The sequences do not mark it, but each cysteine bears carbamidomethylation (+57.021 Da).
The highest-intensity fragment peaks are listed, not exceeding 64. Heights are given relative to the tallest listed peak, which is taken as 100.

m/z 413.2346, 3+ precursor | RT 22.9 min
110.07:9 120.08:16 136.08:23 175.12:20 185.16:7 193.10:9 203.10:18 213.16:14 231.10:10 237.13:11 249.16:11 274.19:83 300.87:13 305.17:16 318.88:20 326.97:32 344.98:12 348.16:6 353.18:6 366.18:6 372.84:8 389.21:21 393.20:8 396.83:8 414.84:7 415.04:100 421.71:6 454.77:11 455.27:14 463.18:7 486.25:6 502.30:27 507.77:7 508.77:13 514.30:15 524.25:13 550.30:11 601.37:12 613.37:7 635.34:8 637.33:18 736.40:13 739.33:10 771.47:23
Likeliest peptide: TEVHGLVLDVR
Probability correct: 50%
Lower-ranked matches: TEVHGLVIDVR (50%)
I/L variants: identical fragment masses.
Observed mass: 1236.682 Da
Fragment assignments (first sequence): imm H 110.07, y1 175.12, a2 203.10, b2 231.10, y2 274.19, int. EVH 366.18, y3 389.21, y8++ 454.77, y4 502.30, b5 524.25, y5 601.37, b6 637.33, b7 736.40, y7 771.47

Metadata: Sample details: material: biological traces on historical clothing; extract: SDS-PAGE single band, trypsin digest. Cleaved with trypsin. Instrument: Orbitrap Astral.